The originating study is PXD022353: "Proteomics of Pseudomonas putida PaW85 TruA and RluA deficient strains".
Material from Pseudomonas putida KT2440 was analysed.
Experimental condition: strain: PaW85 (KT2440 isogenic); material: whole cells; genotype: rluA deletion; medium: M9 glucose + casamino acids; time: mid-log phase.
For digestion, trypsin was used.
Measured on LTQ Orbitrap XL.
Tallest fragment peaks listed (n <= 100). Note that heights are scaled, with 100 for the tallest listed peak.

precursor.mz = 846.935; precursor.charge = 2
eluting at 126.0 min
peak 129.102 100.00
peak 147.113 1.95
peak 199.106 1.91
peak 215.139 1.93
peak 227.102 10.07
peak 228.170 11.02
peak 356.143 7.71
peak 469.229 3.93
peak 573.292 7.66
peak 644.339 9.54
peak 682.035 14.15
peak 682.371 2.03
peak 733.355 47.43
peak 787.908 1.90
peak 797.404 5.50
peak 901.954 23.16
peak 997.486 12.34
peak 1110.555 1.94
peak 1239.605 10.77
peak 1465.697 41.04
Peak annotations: y1-H2O (129.102); y1 (147.113); int PE-CO (199.106); int PE (227.102); b2 (228.170); int PEE (356.143); int PEEL (469.229); y13^2+ (733.355); y14^2+ (797.404); y9 (997.486); y10 (1110.555); y11 (1239.605); y13 (1465.697)
Putative IDs: {"VKPEELSTYEALADK": "90%"}
Modified residues: none | Theoretical neutral mass: 1691.8618 Da | Share of listed intensity explained: 81% | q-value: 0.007 | Species: Pseudomonas putida